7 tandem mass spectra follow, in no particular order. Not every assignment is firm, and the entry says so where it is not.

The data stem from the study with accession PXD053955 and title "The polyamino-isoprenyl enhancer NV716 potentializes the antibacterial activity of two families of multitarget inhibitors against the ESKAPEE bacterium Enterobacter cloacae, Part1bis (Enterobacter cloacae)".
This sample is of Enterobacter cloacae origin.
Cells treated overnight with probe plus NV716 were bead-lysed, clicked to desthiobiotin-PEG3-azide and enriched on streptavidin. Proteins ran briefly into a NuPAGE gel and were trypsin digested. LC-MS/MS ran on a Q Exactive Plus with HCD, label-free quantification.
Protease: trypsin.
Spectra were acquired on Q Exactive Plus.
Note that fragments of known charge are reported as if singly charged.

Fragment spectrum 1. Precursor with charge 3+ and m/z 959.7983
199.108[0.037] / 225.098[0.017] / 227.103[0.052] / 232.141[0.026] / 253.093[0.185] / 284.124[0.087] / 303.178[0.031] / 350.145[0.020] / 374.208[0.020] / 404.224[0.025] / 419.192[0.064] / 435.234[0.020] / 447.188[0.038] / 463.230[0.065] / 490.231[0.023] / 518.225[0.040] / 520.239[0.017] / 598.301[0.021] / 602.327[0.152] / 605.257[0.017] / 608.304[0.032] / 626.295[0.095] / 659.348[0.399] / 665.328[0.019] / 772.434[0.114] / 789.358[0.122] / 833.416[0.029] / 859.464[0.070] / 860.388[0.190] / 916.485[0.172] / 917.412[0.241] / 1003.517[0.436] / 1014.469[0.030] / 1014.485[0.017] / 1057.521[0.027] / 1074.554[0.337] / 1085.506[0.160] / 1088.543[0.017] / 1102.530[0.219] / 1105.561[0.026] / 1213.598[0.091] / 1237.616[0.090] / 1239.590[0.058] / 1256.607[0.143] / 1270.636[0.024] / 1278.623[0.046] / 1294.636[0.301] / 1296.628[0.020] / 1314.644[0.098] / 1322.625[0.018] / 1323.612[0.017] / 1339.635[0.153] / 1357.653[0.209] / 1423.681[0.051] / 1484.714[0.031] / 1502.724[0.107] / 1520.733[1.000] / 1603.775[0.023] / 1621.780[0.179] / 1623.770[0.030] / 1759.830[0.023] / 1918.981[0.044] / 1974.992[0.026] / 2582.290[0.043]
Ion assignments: 199.108 -> int TP; 225.098 -> a2; 227.103 -> int PE; 232.141 -> y2; 253.093 -> b2; 284.124 -> int PEG; 303.178 -> y3; 350.145 -> b3; 374.208 -> int PIY; 404.224 -> y4; 435.234 -> a4; 447.188 -> int PEGY; 463.230 -> b4; 518.225 -> int PEGYA; 598.301 -> a5; 602.327 -> y6; 605.257 -> int PEGYAS; 608.304 -> int PIYYA; 626.295 -> b5; 659.348 -> y7; 665.328 -> int PIYYAG; 772.434 -> y8; 789.358 -> b6; 859.464 -> y9; 860.388 -> b7; 916.485 -> y10; 917.412 -> b8; 1003.517 -> y11; 1014.469 -> b9; 1057.521 -> y12-NH3; 1074.554 -> y12; 1085.506 -> b10; 1237.616 -> y13; 1239.590 -> b11-NH3; 1256.607 -> b11; 1294.636 -> y14; 1339.635 -> b12-H2O; 1357.653 -> b12; 1423.681 -> y15; 1502.724 -> y16-H2O; 1520.733 -> y16; 1603.775 -> y17-H2O; 1621.780 -> y17
Peptide candidates: {"DHPIYYAGPAK[+43.0058]TPEGYASGSLGPTTAGR": 0.90}
Elemental formula: C127H189N35O42 | Error: +0.0 ppm | Cleavages seen: 24 of 27

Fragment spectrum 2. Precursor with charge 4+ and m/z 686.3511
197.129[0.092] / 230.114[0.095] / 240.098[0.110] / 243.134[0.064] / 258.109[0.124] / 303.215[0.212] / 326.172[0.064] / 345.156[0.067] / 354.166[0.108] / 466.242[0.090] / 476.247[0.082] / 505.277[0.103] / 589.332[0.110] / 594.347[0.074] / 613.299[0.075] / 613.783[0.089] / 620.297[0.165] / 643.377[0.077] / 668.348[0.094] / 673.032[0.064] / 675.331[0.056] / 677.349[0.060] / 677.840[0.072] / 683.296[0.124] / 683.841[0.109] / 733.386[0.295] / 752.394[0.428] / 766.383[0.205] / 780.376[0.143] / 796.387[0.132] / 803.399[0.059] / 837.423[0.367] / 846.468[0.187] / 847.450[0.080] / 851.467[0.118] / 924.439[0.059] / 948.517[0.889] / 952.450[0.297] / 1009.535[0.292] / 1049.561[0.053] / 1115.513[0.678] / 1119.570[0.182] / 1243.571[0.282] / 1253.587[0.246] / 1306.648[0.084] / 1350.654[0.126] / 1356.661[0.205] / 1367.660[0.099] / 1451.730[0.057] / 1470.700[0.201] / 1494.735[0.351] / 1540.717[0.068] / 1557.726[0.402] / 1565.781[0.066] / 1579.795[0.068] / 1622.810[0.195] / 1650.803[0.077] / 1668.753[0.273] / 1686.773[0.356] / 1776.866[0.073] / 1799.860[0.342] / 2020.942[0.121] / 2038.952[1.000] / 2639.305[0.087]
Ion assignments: 230.114 -> y4-NH3^2; 476.247 -> y4; 589.332 -> y5; 675.331 -> b12-NH3^2; 683.841 -> b12^2; 752.394 -> y6; 851.467 -> y7; 948.517 -> y8; 1049.561 -> y9; 1253.587 -> b11; 1494.735 -> b13; 1565.781 -> b14; 1776.866 -> b17-H2O
Peptide candidates: {"NNHK[+43.0058]SNHHGALLQAGATPVYLETAR": 0.30}

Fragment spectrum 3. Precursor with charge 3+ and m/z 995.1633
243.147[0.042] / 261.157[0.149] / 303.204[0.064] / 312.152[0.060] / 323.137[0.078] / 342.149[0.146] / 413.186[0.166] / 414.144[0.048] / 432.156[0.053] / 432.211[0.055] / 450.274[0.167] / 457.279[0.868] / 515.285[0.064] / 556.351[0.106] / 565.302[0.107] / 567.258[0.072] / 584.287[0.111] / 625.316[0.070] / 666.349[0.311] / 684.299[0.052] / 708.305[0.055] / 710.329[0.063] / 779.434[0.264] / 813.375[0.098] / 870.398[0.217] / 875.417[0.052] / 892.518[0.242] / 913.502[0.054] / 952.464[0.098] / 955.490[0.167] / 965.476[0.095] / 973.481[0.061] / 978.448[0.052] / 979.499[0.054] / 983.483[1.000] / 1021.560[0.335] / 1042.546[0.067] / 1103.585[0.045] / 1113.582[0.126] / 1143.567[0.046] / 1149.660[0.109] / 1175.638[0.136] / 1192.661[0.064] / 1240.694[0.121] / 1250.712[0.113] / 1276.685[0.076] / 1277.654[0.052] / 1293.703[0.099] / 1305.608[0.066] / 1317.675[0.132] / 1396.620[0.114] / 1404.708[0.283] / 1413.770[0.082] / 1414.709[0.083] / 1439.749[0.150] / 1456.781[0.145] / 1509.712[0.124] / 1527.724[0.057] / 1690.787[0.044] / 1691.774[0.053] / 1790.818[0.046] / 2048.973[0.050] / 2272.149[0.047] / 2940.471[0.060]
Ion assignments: 303.204 -> y3; 432.156 -> int PSC[+57.0215]S; 450.274 -> y4; 515.285 -> int TK[+43.0058]EL; 565.302 -> y5; 584.287 -> b12^2; 625.316 -> b6; 666.349 -> y6; 708.305 -> int PSC[+57.0215]SIY; 779.434 -> y7; 813.375 -> b8; 870.398 -> b9; 892.518 -> y8; 955.490 -> a10; 965.476 -> b10-H2O; 983.483 -> b10; 1021.560 -> y9; 1175.638 -> y10-NH3; 1192.661 -> y10; 1276.685 -> y11-NH3; 1293.703 -> y11; 1396.620 -> b14-H2O; 1439.749 -> y12-NH3; 1456.781 -> y12; 1509.712 -> b15-H2O; 1527.724 -> b15; 1690.787 -> b16
Peptide candidates: {"ISVMGHGMGIPSC[+57.0215]SIYTK[+43.0058]ELITDFGVK": 0.90}
Elemental formula: C131H211N33O40S3 | Error: +0.9 ppm | Cleavages seen: 15 of 26

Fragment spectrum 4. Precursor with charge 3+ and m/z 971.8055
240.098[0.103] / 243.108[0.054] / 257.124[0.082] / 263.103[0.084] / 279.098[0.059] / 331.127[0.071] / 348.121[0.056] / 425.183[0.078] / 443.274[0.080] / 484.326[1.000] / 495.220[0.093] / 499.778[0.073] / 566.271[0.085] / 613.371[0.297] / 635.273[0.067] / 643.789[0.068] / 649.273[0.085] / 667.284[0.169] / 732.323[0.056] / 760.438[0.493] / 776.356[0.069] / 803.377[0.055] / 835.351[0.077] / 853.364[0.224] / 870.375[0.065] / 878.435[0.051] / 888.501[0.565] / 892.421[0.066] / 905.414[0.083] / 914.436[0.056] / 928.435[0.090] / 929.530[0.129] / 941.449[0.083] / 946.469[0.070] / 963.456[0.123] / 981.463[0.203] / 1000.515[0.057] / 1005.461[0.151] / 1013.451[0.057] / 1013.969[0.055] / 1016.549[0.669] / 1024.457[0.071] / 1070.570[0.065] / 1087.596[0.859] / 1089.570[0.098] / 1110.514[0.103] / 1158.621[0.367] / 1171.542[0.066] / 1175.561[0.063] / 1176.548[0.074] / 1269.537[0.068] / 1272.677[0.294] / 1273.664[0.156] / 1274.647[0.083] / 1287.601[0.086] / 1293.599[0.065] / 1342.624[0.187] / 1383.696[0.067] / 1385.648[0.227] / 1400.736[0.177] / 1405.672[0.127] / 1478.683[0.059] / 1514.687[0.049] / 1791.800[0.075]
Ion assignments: 240.098 -> b2-H2O; 243.108 -> int QN; 257.124 -> int QQ; 263.103 -> int FD; 484.326 -> y4; 499.778 -> y8-H2O^2; 613.371 -> y5; 635.273 -> b10-NH3^2; 643.789 -> b10^2; 649.273 -> b6-H2O; 667.284 -> b6; 760.438 -> y6; 835.351 -> b7-H2O; 853.364 -> b7; 888.501 -> y7; 905.414 -> b15-NH3^2; 1016.549 -> y8; 1024.457 -> b8; 1070.570 -> y9-NH3; 1087.596 -> y9; 1158.621 -> y10; 1171.542 -> b9; 1269.537 -> b10-NH3; 1272.677 -> y11; 1383.696 -> y12-NH3; 1385.648 -> b11; 1400.736 -> y12
Peptide candidates: {"EQHGSQWK[+43.0058]FDVQQNAAQQFEPIVR": 0.90}
Elemental formula: C128H189N39O40 | Error: -0.3 ppm | Cleavages seen: 15 of 23

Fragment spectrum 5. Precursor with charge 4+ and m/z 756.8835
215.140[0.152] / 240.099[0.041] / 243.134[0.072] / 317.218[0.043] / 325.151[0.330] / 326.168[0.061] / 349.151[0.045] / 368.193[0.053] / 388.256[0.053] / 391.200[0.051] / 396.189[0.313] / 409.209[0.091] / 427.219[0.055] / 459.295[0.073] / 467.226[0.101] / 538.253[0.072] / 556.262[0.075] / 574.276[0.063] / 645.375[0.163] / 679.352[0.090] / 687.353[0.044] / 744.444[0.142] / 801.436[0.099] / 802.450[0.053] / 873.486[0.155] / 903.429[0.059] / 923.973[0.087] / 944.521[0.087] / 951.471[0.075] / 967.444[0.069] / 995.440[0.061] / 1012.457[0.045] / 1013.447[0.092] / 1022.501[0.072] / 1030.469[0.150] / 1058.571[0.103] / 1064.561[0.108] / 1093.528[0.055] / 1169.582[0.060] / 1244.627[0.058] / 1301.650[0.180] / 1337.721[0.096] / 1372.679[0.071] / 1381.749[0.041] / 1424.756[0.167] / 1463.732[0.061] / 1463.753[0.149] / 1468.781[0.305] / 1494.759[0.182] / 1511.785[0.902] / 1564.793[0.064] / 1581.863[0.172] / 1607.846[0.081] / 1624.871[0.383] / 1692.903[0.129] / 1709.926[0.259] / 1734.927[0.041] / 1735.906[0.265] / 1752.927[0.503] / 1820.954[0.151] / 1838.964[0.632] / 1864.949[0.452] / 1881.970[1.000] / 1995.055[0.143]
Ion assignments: none
Peptide candidates: not identified

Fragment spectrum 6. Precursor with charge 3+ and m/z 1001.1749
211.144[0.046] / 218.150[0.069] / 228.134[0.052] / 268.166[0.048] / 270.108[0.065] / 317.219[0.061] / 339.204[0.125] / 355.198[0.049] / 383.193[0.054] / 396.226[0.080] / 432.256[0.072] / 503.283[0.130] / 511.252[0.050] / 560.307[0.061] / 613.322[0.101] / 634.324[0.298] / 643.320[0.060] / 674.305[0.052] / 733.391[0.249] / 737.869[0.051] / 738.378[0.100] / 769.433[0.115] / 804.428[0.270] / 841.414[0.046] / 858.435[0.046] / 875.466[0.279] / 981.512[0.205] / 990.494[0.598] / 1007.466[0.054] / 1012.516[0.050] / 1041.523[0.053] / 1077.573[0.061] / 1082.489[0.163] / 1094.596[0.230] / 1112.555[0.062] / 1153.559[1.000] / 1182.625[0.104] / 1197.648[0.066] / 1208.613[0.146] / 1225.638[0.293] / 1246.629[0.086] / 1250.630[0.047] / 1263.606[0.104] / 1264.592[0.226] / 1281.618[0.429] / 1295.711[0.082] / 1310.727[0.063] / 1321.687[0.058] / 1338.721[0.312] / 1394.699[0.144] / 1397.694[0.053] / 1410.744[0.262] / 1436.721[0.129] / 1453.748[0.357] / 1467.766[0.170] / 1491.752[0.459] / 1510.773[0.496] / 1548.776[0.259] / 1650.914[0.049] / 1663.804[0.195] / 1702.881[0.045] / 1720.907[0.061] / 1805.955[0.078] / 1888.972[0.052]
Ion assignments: 211.144 -> int PL; 218.150 -> y2; 268.166 -> int GPL; 270.108 -> int DGP; 317.219 -> y3; 339.204 -> int PLQ; 383.193 -> int IDGP; 396.226 -> int GPLQ; 503.283 -> y5; 634.324 -> y6; 733.391 -> y7; 737.869 -> y14-NH3^2; 769.433 -> b6; 804.428 -> y8; 858.435 -> y9-NH3; 875.466 -> y9; 981.512 -> b8; 990.494 -> y10; 1077.573 -> b9-NH3; 1094.596 -> b9; 1153.559 -> y11; 1197.648 -> a10; 1208.613 -> b10-NH3; 1225.638 -> b10; 1263.606 -> y12-H2O; 1264.592 -> y12-NH3; 1281.618 -> y12; 1310.727 -> a11; 1321.687 -> b11-NH3; 1338.721 -> b11; 1394.699 -> y13; 1436.721 -> b12-NH3; 1453.748 -> b12; 1491.752 -> y14; 1510.773 -> b13; 1548.776 -> y15; 1663.804 -> y16; 1720.907 -> b15
Peptide candidates: {"LAQEK[+43.0058]RPDLMIDGPLQYDAAVMADVAK": 0.45, "IAQEK[+43.0058]RPDLMIDGPLQYDAAVMADVAK": 0.45}

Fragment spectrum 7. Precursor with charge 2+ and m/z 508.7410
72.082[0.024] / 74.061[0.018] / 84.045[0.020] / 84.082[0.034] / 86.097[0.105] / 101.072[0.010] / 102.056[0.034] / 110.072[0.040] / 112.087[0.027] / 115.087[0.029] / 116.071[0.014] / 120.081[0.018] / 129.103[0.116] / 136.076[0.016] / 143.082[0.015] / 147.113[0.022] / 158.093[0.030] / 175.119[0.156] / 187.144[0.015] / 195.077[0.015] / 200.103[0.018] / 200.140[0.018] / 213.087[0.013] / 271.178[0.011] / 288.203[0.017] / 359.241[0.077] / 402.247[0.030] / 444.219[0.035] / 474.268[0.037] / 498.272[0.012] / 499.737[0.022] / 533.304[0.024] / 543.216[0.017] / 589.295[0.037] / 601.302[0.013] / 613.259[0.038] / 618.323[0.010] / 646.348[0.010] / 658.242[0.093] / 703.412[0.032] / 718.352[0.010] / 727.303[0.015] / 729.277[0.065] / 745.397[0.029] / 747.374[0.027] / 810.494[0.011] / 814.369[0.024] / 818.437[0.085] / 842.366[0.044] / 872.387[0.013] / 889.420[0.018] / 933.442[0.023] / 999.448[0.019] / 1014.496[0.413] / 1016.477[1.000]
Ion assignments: 84.045 -> immonium E-H2O; 86.097 -> immonium L/I; 102.056 -> immonium E; 112.087 -> immonium R-NH3; 158.093 -> y1-NH3; 175.119 -> y1; 271.178 -> y2-NH3; 288.203 -> y2; 359.241 -> y3; 474.268 -> y4; 499.737 -> precursor-H2O^2; 543.216 -> b4; 589.295 -> y5; 658.242 -> b5; 729.277 -> b6; 745.397 -> y6; 814.369 -> a7; 842.366 -> b7; 1016.477 -> precursor
Peptide candidates: {"[+27.9949]-NERDDALR": 0.80}